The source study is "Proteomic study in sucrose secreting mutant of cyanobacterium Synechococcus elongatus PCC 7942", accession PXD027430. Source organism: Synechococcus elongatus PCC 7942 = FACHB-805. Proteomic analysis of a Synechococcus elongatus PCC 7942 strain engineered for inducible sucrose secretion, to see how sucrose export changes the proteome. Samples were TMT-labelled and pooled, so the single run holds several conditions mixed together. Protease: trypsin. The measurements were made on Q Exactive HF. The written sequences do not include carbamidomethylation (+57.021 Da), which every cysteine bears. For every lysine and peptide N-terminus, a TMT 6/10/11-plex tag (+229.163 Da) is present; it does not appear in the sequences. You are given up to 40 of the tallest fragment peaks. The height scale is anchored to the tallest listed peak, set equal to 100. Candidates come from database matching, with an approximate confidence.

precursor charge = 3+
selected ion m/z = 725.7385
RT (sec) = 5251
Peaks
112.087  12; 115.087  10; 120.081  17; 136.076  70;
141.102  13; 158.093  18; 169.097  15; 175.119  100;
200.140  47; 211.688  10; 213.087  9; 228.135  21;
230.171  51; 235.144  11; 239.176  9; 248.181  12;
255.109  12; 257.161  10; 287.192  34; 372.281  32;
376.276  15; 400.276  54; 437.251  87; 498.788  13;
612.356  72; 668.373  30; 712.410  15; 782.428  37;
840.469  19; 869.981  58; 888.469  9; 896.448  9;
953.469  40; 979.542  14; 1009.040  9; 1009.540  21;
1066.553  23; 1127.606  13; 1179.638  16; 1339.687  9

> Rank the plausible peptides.
GLPDLDRLLGGSISDYVR, 0.99

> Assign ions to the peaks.
112.09 is imm(R-NH3); 136.08 is imm(Y); 158.09 is y1-NH3; 175.12 is y1; 213.09 is internal PD; 228.14 is internal LGG; 230.17 is cleaved tag; 257.16 is y2-NH3; 287.19 is b1; 372.28 is a2; 400.28 is b2; 437.25 is y3; 498.79 is b7²⁺; 612.36 is b4; 668.37 is y12²⁺; 712.41 is b12²⁺; 782.43 is y14²⁺; 840.47 is b6; 869.98 is b15²⁺; 888.47 is y16²⁺; 896.45 is y8; 953.47 is y9; 979.54 is b7-NH3; 1066.55 is y10; 1179.64 is y11

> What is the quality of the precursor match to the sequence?
+1.8 ppm, based on a calculated m/z of 725.7372.